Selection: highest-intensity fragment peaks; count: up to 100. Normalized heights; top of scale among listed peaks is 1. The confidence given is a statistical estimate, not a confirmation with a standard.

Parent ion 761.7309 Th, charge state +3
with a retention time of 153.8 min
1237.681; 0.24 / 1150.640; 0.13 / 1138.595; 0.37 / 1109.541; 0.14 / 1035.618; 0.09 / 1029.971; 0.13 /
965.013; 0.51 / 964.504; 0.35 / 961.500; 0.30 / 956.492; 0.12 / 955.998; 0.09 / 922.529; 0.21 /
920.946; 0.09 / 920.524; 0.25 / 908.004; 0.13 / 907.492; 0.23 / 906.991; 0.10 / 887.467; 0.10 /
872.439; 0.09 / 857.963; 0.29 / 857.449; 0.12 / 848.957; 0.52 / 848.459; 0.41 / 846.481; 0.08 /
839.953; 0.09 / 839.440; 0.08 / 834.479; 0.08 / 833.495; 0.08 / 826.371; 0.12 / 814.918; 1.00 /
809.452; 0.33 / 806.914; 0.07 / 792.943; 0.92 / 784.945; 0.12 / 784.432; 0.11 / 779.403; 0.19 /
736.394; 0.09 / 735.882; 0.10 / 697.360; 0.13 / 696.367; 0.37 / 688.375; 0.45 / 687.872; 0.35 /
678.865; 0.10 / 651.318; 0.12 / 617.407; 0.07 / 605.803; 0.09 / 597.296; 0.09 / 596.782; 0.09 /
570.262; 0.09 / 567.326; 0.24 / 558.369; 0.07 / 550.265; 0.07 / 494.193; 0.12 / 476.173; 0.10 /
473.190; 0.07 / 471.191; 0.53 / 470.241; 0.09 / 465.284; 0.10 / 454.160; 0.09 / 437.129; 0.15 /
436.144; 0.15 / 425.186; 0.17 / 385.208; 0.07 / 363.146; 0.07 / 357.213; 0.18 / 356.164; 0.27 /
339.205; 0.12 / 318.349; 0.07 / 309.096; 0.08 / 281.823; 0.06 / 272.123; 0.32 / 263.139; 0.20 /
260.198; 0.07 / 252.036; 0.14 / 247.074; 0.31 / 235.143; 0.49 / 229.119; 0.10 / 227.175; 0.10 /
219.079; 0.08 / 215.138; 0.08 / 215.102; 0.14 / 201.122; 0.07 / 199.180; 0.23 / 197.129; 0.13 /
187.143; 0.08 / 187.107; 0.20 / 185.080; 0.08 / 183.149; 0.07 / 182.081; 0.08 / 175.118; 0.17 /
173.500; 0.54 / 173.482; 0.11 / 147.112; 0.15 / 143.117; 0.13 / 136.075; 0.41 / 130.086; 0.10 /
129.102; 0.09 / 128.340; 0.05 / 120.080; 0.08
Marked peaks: 175.12 is y1 | 567.33 is y4 | 696.37 is y5 | 809.45 is y6 | 922.53 is y7 | 1035.62 is y8 | 1150.64 is y9 | 1237.68 is y10 | 687.87 is y11(2+) | 792.94 is y13(2+) | 857.45 is y14(2+) | 906.99 is y15(2+) | 964.50 is y16(2+) | 356.16 is b3 | 471.19 is b4 | 570.26 is b5 | 678.87 is y11-H2O(2+) | 784.43 is y13-NH3(2+) | 848.46 is y14-H2O(2+) | 848.96 is y14-NH3(2+) | 956.00 is y16-NH3(2+) | 454.16 is b4-NH3 | 197.13 is a2 | 550.27 is int PIHSD | 136.08 is imm Y | 688.38 is y11(2+)+i | 956.49 is y16-NH3(2+)+i | 965.01 is y16(2+)+i
Suggested sequence: [Gln->pyro-Glu]-QLMDVEPIHSDILLETYKR, probability 0.99
Formula: C102H163N25O32S; Theoretical neutral mass: 2282.1617 Da; Precursor error: +4.0 ppm; Explained intensity: 42%; Bond coverage: 13 of 18; Order taken from the database: Q1-M3, P7-I8, T16-K18
Apparently also in the isolation window: VDGISMSFQNLLAK [z=2] - 147.11 is y1 | 215.10 is b2 | 272.12 is b3 | 385.21 is b4 | 920.52 is y8 | 1138.60 is y10

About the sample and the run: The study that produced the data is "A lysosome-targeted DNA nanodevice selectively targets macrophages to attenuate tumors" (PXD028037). Derived from Mus musculus. The proteins underwent trypsin digestion. The measurements used Orbitrap Fusion Lumos as the mass spectrometer and HCD for fragmentation.